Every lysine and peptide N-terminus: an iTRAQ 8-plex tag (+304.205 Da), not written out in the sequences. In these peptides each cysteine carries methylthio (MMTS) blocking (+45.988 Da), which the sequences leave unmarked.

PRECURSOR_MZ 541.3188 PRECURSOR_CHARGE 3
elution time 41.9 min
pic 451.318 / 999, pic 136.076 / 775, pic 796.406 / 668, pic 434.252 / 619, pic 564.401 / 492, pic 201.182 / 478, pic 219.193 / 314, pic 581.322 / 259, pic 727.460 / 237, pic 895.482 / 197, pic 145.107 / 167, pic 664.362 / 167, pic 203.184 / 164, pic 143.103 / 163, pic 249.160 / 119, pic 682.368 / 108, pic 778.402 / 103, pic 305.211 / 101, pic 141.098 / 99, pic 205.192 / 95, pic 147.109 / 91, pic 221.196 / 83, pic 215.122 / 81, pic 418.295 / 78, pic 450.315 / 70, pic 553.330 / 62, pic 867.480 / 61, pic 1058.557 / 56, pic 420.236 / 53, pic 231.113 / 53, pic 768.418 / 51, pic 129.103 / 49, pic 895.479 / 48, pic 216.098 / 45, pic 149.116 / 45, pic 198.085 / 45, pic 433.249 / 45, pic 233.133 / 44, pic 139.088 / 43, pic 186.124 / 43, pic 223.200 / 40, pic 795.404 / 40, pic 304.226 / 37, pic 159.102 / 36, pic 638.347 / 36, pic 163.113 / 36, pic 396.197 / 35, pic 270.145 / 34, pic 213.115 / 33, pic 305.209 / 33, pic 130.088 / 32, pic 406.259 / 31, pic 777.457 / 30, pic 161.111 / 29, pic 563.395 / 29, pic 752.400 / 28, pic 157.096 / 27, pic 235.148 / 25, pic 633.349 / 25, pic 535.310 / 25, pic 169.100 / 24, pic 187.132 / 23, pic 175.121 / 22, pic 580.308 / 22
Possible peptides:
  EFTNVYIK	secure, 99%
Modified residues: only the fixed ones | Molecular formula: C62[13C]14H120N16[15N]2O20 | Intensity explained: 62% | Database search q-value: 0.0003 | Observed mass: 1620.935 Da | Order not shown by the fragments: none
Peaks accounted for:
  136.08 Y immonium
  216.10 internal TN
  305.21 tag ion
  406.26 a1
  434.25 b1
  451.32 y1
  535.31 p-H2O+++
  553.33 a2
  564.40 y2
  581.32 b2
  664.36 b3-H2O
  682.37 b3
  727.46 y3
  768.42 a4
  778.40 b4-H2O
  796.41 b4
  867.48 a5
  895.48 b5
  1058.56 b6

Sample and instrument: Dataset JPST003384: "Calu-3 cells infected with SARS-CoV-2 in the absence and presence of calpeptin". The sample comes from Homo sapiens. Conditions of this sample: strain: Calu-3; material: cells. The protein sample was treated with trypsin for digestion. Run on TripleTOF 5600.